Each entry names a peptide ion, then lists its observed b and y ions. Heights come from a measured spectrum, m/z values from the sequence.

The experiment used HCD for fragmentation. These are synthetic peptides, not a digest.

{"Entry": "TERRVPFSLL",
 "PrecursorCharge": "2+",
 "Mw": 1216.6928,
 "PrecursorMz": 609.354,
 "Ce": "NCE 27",
 "x": [132.102, 245.186, 487.264, 494.309, 543.300, 543.806, 576.339, 642.368, 675.408, 831.509],
 "h": [44, 79, 72, 1000, 68, 123, 134, 67, 51, 51],
 "ann": ["y(1)", "y(2)", "b(8)^2+", "y(8)^2+", "b(4)", "b(9)^2+", "y(5)", "b(5)", "y(6)", "y(7)"]}

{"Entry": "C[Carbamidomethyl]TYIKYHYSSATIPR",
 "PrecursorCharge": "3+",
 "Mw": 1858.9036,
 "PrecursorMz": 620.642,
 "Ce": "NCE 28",
 "x": [175.119, 262.086, 272.172, 425.149, 483.729, 486.303, 516.267, 557.341, 565.260, 597.799, 608.776, 644.373, 652.292, 661.846, 718.388, 731.405, 738.335, 799.920, 850.444, 894.468, 966.450, 1031.527, 1194.590],
 "h": [105, 358, 87, 173, 153, 242, 100, 171, 230, 154, 190, 461, 88, 378, 439, 1000, 64, 825, 239, 414, 143, 128, 129],
 "ann": ["y(1)", "b(2)", "y(2)", "b(3)", "b(7)^2+", "y(4)", "y(9)^2+", "y(5)", "b(8)^2+", "y(10)^2+", "b(9)^2+", "y(6)", "b(10)^2+", "y(11)^2+", "y(12)^2+", "y(7)", "b(12)^2+", "y(13)^2+", "y(14)^2+", "y(8)", "b(7)", "y(9)", "y(10)"]}

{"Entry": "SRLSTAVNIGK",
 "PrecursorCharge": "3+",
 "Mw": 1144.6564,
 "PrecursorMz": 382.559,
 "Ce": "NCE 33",
 "x": [147.113, 159.113, 204.134, 244.140, 265.668, 317.218, 357.224, 415.230, 431.261, 444.257, 530.330, 545.304, 601.367, 616.341, 715.410, 829.453],
 "h": [427, 46, 1000, 240, 27, 439, 144, 57, 600, 221, 365, 467, 161, 816, 72, 52],
 "ann": ["y(1)", "y(3)^2+", "y(2)", "b(2)", "y(5)^2+", "y(3)", "b(3)", "b(8)^2+", "y(4)", "b(4)", "y(5)", "b(5)", "y(6)", "b(6)", "b(7)", "b(8)"]}

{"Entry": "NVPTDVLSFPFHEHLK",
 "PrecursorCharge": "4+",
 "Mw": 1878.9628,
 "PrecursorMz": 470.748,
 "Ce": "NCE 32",
 "x": [147.113, 214.119, 260.197, 332.182, 381.198, 397.256, 405.716, 454.243, 526.298, 527.246, 527.777, 556.291, 571.293, 626.314, 627.835, 663.357, 810.426, 907.478, 1054.547, 1141.579],
 "h": [160, 182, 90, 57, 11, 108, 45, 1000, 117, 89, 204, 47, 218, 172, 105, 232, 172, 646, 55, 77],
 "ann": ["y(1)", "b(2)", "y(2)", "y(5)^2+", "y(9)^3+", "y(3)", "y(6)^2+", "y(7)^2+", "y(4)", "b(5)", "y(8)^2+", "y(14)^3+", "y(9)^2+", "b(6)", "y(10)^2+", "y(5)", "y(6)", "y(7)", "y(8)", "y(9)"]}

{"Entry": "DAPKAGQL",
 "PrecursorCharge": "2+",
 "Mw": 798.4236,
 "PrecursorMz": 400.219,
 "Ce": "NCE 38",
 "x": [132.102, 187.071, 260.160, 307.187, 317.182, 388.219, 483.256, 516.314, 540.278, 613.367],
 "h": [1000, 639, 94, 73, 60, 59, 344, 456, 60, 603],
 "ann": ["y(1)", "b(2)", "y(2)", "y(6)^2+", "y(3)", "y(4)", "b(5)", "y(5)", "b(6)", "y(6)"]}

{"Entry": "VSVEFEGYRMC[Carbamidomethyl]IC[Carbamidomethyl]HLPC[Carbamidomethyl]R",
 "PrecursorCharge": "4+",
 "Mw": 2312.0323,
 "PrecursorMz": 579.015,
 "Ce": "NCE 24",
 "x": [175.119, 187.108, 341.676, 415.219, 421.692, 432.202, 541.577, 545.286, 562.287, 584.591, 633.614, 676.628, 682.345, 709.651, 738.662, 811.862, 842.376, 876.383, 949.918, 1014.439],
 "h": [25, 357, 9, 32, 6, 117, 29, 35, 9, 53, 275, 479, 39, 836, 1000, 59, 9, 54, 79, 52],
 "ann": ["y(1)", "b(2)", "y(5)^2+", "b(4)", "y(6)^2+", "y(3)", "y(12)^3+", "y(4)", "b(5)", "y(13)^3+", "y(14)^3+", "y(15)^3+", "y(5)", "y(16)^3+", "y(17)^3+", "y(12)^2+", "y(6)", "y(13)^2+", "y(14)^2+", "y(15)^2+"]}

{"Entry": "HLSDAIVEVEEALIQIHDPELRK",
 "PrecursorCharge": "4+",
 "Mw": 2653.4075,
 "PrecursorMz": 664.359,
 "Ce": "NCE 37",
 "x": [147.113, 251.150, 303.214, 319.169, 368.703, 416.298, 433.224, 447.743, 453.209, 482.759, 504.285, 524.246, 545.341, 568.315, 624.857, 637.330, 642.393, 681.399, 716.917, 736.399, 757.420, 781.438, 845.960, 865.441, 894.479, 895.494, 960.015, 964.510, 1007.563, 1009.549, 1093.552, 1135.622, 1248.706, 1361.790],
 "h": [44, 231, 26, 21, 74, 193, 61, 34, 77, 28, 59, 605, 29, 50, 161, 916, 1000, 93, 90, 316, 167, 125, 108, 434, 345, 193, 47, 47, 204, 49, 26, 204, 101, 21],
 "ann": ["y(1)", "b(2)", "y(2)", "b(6)^2+", "b(7)^2+", "y(3)", "b(8)^2+", "y(7)^2+", "b(4)", "b(9)^2+", "y(8)^2+", "b(5)", "y(4)", "y(9)^2+", "y(10)^2+", "b(6)", "y(5)", "y(11)^2+", "y(12)^2+", "b(7)", "y(6)", "y(13)^2+", "y(14)^2+", "b(8)", "y(7)", "y(15)^2+", "y(16)^2+", "b(9)", "y(8)", "y(17)^2+", "b(10)", "y(9)", "y(10)", "y(11)"]}

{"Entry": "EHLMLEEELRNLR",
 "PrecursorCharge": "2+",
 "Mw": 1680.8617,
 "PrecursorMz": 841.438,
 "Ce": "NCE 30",
 "x": [175.119, 267.109, 380.193, 511.233, 624.317, 651.845, 671.431, 708.387, 754.382, 776.917, 800.474, 929.516, 1507.757],
 "h": [418, 490, 428, 82, 106, 74, 128, 223, 67, 1000, 70, 78, 119],
 "ann": ["y(1)", "b(2)", "b(3)", "b(4)", "b(5)", "y(10)^2+", "y(5)", "y(11)^2+", "b(12)^2+", "y(12)^2+", "y(6)", "y(7)", "b(12)"]}

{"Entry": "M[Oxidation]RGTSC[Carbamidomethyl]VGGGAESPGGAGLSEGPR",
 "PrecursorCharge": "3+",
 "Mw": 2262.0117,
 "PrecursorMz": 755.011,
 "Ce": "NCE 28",
 "x": [272.172, 329.193, 404.676, 458.236, 461.697, 462.213, 490.208, 499.257, 525.726, 542.773, 545.268, 549.245, 590.248, 633.764, 658.352, 682.290, 709.276, 715.373, 728.345, 777.879, 786.410, 803.341, 808.344, 843.432, 865.365, 900.453, 922.387, 980.445, 997.506, 1050.446, 1058.495, 1084.538, 1179.488, 1213.581, 1266.520],
 "h": [37, 130, 38, 41, 65, 32, 208, 1000, 190, 277, 175, 23, 186, 159, 41, 21, 84, 258, 40, 48, 80, 36, 175, 116, 91, 252, 85, 59, 953, 136, 31, 263, 112, 104, 241],
 "ann": ["y(2)", "y(3)", "b(7)^2+", "y(4)", "b(9)^2+", "b(4)", "b(10)^2+", "y(11)^2+", "b(11)^2+", "y(12)^2+", "y(5)", "b(5)", "b(12)^2+", "b(13)^2+", "y(6)", "b(14)^2+", "b(6)", "y(7)", "y(17)^2+", "y(18)^2+", "y(8)", "b(18)^2+", "b(7)", "y(9)", "b(8)", "y(10)", "b(9)", "y(22)^2+", "y(11)", "b(11)", "y(23)^2+", "y(12)", "b(12)", "y(13)", "b(13)"]}